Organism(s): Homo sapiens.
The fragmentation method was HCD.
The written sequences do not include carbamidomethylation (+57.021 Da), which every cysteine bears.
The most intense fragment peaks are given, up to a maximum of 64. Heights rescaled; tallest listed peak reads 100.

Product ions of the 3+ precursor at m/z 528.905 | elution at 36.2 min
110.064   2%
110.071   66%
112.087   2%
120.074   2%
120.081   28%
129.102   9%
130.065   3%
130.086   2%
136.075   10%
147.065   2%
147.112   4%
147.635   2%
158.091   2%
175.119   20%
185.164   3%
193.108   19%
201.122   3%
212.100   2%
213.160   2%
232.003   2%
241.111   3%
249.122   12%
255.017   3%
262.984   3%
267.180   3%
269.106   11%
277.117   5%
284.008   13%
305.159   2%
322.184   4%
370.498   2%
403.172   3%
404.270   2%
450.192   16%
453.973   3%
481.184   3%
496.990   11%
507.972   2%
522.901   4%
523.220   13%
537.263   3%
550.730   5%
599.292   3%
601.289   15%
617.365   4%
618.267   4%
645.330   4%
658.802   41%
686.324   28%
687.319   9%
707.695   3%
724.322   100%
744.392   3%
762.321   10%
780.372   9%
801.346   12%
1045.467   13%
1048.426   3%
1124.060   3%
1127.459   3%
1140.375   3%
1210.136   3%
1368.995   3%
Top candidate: HMDRPFDSNYFR
ID confidence: very strong, 99%
Runners-up: -
Modified residues: none
Theoretical neutral mass: 1583.6939 Da
Bond coverage: 10 of 11
Organism: Homo sapiens
Measured neutral mass: 1583.693 Da
Residues the ladder does not order: P5-F6
Annotated peaks: 724.32 is y11^2+, 110.07 is imm H, 658.80 is y10^2+, 686.32 is y5, 120.08 is imm F, 175.12 is y1, 450.19 is b7^2+, 601.29 is y9^2+, 1045.47 is y8, 801.35 is y6, 269.11 is b2, 136.08 is imm Y, 550.73 is b9^2+, 322.18 is y2, 522.90 is precursor-H2O^3+, 241.11 is a2, 403.17 is int(MDR), 599.29 is y4, 305.16 is y2-NH3, 158.09 is y1-NH3, 112.09 is imm R-NH3